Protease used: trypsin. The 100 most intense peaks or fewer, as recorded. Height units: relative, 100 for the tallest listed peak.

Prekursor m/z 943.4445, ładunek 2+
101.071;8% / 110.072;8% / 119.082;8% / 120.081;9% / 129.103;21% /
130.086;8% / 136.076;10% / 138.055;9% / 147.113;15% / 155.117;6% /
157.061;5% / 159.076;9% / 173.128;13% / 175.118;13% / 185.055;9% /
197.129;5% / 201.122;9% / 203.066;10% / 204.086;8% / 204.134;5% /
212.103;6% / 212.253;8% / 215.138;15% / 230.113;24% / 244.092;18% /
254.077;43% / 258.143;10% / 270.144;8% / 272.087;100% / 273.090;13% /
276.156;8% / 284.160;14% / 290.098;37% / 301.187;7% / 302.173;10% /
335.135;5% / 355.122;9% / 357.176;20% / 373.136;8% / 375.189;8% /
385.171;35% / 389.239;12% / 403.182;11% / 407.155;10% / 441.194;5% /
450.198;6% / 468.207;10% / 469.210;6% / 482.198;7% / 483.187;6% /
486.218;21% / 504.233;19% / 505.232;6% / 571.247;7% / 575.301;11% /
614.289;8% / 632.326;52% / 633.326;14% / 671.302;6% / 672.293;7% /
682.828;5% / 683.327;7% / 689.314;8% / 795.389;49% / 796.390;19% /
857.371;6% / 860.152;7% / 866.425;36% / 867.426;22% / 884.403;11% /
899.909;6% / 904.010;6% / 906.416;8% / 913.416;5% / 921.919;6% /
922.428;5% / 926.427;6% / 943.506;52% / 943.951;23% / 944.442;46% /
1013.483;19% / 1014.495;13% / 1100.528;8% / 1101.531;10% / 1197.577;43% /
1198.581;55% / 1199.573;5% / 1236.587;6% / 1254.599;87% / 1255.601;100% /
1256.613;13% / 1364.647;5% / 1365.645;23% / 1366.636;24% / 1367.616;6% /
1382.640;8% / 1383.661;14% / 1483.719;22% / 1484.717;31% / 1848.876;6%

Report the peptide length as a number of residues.
Its length is 17 residues.

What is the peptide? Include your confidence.
DSSITQGPSFAYGE[Carbamidomethyl]LEK (confidence 0.90)

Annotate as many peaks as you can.
| m/z | ion |
|---|---|
| 101.07 | Imm-Q |
| 120.08 | Imm-F |
| 129.10 | y1-H2O |
| 130.09 | y1-NH3 |
| 136.08 | Imm-Y |
| 147.11 | y1 |
| 173.13 | internal SI-CO |
| 185.06 | b2-H2O |
| 197.13 | internal IT-H2O |
| 201.12 | internal SI |
| 203.07 | b2 |
| 212.10 | internal TQ-H2O |
| 215.14 | internal IT |
| 230.11 | internal TQ |
| 244.09 | internal GE[Carbamidomethyl] |
| 258.14 | y2-H2O |
| 272.09 | b3-H2O |
| 273.09 | b3-H2O 13C |
| 276.16 | y2 |
| 284.16 | internal SIT-H2O |
| 290.10 | b3 |
| 302.17 | internal SIT |
| 357.18 | internal GE[Carbamidomethyl]L |
| 375.19 | a4 |
| 385.17 | b4-H2O |
| 389.24 | y3 |
| 403.18 | b4 |
| 407.16 | internal YGE[Carbamidomethyl] |
| 469.21 | internal SFAY |
| 486.22 | b5-H2O |
| 504.23 | b5 |
| 575.30 | y4 |
| 632.33 | y5 |
| 633.33 | y5 13C |
| 671.30 | b7-H2O |
| 682.83 | y12-H2O²⁺ |
| 683.33 | y12-NH3²⁺ |
| 689.31 | b7 |
| 795.39 | y6 |
| 796.39 | y6 13C |
| 866.43 | y7 |
| 867.43 | y7 13C |
| 1100.53 | y9 |
| 1101.53 | y9 13C |
| 1197.58 | y10 |
| 1198.58 | y10 13C |
| 1236.59 | y11-H2O |
| 1254.60 | y11 |
| 1255.60 | y11 13C |
| 1256.61 | y11 13C2 |
| 1364.65 | y12-H2O |
| 1365.65 | y12-NH3 |
| 1483.72 | y13 |
| 1484.72 | y13 13C |

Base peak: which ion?
The peak at m/z 272.087 is assigned to b3-H2O, which represents the first 3 residues (DSS), charge 1+ after loss of water.

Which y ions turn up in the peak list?
y1, y2, y3, y4, y5, y6, y7, y9, y10, y11 and y13.